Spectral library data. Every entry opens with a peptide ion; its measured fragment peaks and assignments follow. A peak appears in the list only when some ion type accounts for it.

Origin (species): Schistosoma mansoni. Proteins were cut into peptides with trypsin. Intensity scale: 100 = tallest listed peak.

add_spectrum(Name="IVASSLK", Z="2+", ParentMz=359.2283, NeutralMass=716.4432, ms2=[
    (60.045,4,"imm. S"),
    (72.081,19,"imm. V"),
    (84.081,15,"imm. K-NH3"),
    (86.097,100,"imm. L/I"),
    (129.102,16,"y_1-H2O"),
    (130.086,8,"y_1-NH3"),
    (143.118,28,"int. VA-CO"),
    (147.113,20,"y_1"),
    (171.112,4,"int. VA"),
    (173.128,3,"int. SL-CO"),
    (185.165,18,"a_2"),
    (201.123,2,"int. SL"),
    (213.159,3,"b_2"),
    (228.097,7,"int. ASS-H2O"),
    (242.185,1,"y_2-H2O"),
    (246.107,2,"int. ASS"),
    (260.196,7,"y_2"),
    (347.228,3,"y_3"),
    (434.262,3,"y_4"),
    (505.297,11,"y_5"),
    (604.367,4,"y_6")
])
How sure: 99%

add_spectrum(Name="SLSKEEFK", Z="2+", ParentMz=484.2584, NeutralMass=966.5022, ms2=[
    (84.045,13,"imm. E-H2O"),
    (84.081,52,"imm. K-NH3"),
    (86.097,31,"imm. L/I"),
    (102.055,5,"imm. E"),
    (120.081,8,"imm. F"),
    (129.102,38,"y_1-H2O"),
    (130.086,15,"y_1-NH3"),
    (147.113,23,"y_1"),
    (173.128,100,"a_2"),
    (201.123,12,"b_2"),
    (216.134,9,"int. SK"),
    (259.093,2,"int. EE"),
    (294.181,16,"y_2"),
    (327.166,3,"int. SKE-H2O"),
    (345.177,1,"int. SKE"),
    (405.214,5,"y_3-H2O"),
    (406.162,2,"int. EEF"),
    (474.221,6,"int. SKEE"),
    (534.256,3,"y_4-H2O"),
    (545.296,4,"b_5"),
    (552.268,9,"y_4"),
    (674.331,4,"b_6"),
    (680.363,9,"y_5"),
    (749.385,3,"y_6-H2O"),
    (750.376,2,"y_6-NH3"),
    (767.394,52,"y_6")
])
How sure: 99%

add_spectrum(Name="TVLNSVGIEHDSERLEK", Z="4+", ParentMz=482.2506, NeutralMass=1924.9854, ms2=[
    (147.113,36,"y_1"),
    (173.128,100,"a_2"),
    (183.113,19,"b_2-H2O"),
    (201.123,39,"b_2"),
    (315.166,25,"int. LNS"),
    (761.419,27,"y_6"),
    (876.439,33,"y_7"),
    (1013.501,53,"y_8"),
    (1124.526,19,"y_9-H2O"),
    (1142.539,32,"y_9"),
    (1312.650,56,"y_11"),
    (1498.744,21,"y_13"),
    (1612.789,12,"y_14")
])
How sure: 90%